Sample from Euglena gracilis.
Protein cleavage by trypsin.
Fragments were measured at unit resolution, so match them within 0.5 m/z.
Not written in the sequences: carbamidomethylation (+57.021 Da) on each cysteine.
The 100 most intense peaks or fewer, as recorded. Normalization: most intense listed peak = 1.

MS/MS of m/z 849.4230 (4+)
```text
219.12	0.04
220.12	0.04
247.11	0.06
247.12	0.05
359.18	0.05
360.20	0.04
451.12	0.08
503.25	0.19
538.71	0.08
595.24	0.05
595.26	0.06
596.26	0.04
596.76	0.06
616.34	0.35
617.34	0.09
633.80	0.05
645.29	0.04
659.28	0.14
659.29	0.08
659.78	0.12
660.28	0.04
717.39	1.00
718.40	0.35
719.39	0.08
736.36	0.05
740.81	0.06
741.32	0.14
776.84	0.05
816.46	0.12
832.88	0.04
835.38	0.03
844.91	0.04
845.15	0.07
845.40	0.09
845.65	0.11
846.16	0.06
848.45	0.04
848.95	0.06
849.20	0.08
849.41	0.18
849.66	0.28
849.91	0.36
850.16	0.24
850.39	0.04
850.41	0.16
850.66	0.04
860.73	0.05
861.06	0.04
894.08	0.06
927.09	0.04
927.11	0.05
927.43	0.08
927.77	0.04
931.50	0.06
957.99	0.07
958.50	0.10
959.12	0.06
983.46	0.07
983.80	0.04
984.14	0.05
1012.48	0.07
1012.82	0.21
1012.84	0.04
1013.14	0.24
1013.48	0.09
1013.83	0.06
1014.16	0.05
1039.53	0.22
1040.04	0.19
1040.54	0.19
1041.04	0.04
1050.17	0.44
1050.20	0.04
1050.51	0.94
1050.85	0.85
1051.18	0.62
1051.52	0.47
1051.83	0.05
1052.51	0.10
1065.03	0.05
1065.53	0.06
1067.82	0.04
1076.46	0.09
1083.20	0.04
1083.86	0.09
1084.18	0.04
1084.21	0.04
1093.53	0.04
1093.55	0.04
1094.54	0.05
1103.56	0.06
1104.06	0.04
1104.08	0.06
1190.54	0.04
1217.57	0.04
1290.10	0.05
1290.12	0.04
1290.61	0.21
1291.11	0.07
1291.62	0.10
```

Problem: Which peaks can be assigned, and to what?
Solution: 503.25 is y4, 616.34 is y5 +L, 717.39 is y6 +T, 816.46 is y7 +V, 931.50 is y8 +D, 1039.53 is y18++, 1103.56 is y19++ +Q, 1012.82 is y27+++, 1050.51 is y28+++ +L, 247.11 is b2 +FV, 1076.46 is b10, 659.28 is b12++ +LQ, 832.88 is b15++ +YAL, 1065.03 is b19++, 1093.53 is b20++ +G, 1290.10 is b23++ +YDD, 219.12 is a2, 741.32 is b13++ or y13++, 927.43 is b9-H2O or b25+++, 617.34 is y5 iso1, 718.40 is y6 iso1

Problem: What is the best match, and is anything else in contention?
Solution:
#1 FVLSSGHGCMLQYALLHLTGYDDVTLDQLK | high

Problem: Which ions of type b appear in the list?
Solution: b2, b10, b12, b15, b19, b20 and b23.